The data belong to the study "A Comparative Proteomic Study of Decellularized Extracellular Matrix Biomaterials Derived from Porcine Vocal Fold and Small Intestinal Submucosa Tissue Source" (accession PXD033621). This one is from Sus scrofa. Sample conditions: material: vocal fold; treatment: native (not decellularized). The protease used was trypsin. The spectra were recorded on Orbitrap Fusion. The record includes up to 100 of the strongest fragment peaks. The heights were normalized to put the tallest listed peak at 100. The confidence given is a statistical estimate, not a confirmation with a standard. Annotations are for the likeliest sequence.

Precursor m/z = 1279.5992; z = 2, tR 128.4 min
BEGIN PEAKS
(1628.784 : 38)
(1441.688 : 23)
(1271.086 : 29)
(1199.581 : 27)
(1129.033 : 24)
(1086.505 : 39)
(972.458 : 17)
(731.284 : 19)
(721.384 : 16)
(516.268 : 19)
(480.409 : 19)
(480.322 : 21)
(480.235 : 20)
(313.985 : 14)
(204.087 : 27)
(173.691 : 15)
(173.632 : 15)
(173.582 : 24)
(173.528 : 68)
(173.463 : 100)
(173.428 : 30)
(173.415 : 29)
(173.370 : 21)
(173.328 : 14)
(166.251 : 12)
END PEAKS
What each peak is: y4 516.27; y8 972.46; y9 +N 1086.51; y10 +L 1199.58; y19 2+ 1129.03; b7 731.28; precursor-NH3 2+ 1271.09
Matches:
#1 SVDGQEDSIWELLNQAQEHFGR | 0.90
Elemental formula: C110H164N32O39; Calculated mass: 2557.1833 Da; Precursor mass error: +0.2 ppm; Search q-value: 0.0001; Measured neutral mass: 2557.184 Da